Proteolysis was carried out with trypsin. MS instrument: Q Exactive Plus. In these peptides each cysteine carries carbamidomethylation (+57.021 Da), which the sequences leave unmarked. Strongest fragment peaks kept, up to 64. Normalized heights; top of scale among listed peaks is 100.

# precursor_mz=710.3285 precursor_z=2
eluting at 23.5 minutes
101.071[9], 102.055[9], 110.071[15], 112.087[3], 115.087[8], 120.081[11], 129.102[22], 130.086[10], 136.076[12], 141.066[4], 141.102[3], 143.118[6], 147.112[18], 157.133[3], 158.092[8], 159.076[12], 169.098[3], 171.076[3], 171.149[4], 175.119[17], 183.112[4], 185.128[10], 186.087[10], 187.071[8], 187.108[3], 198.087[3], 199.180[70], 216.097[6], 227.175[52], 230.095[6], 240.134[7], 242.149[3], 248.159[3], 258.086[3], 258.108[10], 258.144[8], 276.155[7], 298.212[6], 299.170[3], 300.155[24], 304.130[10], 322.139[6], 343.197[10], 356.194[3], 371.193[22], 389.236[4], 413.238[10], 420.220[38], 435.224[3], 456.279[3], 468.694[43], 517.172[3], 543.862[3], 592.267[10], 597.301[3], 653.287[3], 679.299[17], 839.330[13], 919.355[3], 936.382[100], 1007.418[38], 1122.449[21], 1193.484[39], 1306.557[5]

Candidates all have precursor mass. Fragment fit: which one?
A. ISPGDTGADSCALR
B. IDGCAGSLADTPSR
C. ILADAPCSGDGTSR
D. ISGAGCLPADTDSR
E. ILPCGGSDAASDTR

It's C: ILADAPCSGDGTSR. Match counts for b and y ions: 2 for A, 2 for B, 14 for C, 3 for D and 4 for E.

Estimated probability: 0.99
Labelled peaks:
- R-NH3 immonium, 112.087
- int. GT-H2O, 141.066
- int. AP-CO, 141.102
- int. LA-CO, 157.133
- y1-NH3, 158.092
- int. GT, 159.076
- int. AP, 169.098
- y1, 175.119
- int. LA, 185.128
- int. AD, 187.071
- a2, 199.180
- b2, 227.175
- int. ADA, 258.108
- b3, 298.212
- int. LAD, 300.155
- int. LADA, 371.193
- b4, 413.238
- y4, 420.220
- y9 2+, 468.694
- int. PCSGD, 517.172
- y6, 592.267
- y7, 679.299
- y8, 839.330
- y9-NH3, 919.355
- y9, 936.382
- y10, 1007.418
- y11, 1122.449
- y12, 1193.484
- y13, 1306.557